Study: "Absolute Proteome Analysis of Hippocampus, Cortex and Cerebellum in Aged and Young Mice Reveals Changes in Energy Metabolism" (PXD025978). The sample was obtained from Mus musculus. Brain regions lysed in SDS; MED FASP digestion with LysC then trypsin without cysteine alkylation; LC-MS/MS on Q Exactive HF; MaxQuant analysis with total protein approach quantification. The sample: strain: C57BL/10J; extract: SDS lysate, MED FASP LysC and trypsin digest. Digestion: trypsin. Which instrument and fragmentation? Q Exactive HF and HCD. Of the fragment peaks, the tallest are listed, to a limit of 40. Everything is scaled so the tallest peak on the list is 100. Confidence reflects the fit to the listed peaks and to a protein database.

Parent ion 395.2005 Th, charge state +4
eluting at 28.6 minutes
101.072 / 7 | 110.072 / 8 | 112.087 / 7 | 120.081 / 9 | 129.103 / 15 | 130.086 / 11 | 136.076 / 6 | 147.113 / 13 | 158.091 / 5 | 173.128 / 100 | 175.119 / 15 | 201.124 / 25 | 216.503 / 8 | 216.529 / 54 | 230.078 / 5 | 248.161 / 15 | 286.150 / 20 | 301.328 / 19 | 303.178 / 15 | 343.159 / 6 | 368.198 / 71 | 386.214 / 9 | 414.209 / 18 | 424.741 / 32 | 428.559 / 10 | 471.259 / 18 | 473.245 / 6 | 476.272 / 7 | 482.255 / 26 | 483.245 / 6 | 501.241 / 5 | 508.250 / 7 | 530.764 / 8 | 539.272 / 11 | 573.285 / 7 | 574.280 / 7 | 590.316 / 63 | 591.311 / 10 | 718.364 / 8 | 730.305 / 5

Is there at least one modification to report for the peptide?
No modifications to list.

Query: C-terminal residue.
Arginine, R.

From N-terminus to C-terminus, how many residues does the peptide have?
It contains 13 residues.

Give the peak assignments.
| m/z | ion |
|---|---|
| 175.119 | y1 +R |
| 508.250 | y4 +GFE |
| 368.198 | y6^2 +AR |
| 424.741 | y7^2 +I |
| 482.255 | y8^2 +D |
| 539.272 | y9^2 +N |
| 286.150 | b2 +RE |
| 414.209 | b3 +Q |
| 501.241 | b4 +S |
| 730.305 | b6 +ND |
| 158.091 | y1-17 |
| 718.364 | y6-17 |
| 473.245 | y8-18^2 |
| 530.764 | y9-17^2 |
| 574.280 | y10-17^2 |
| 386.214 | a3 |
| 343.159 | internal-NDI |
| 101.072 | imm Q |
| 112.087 | imm R-17 |
| 120.081 | imm F |

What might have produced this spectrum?
1. REQSNDIARGFER, probability 0.99

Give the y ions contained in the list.
y1, y4, y6, y7, y8 and y9.

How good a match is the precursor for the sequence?
The calculated m/z comes out at 395.1999, for an error of +1.4 ppm.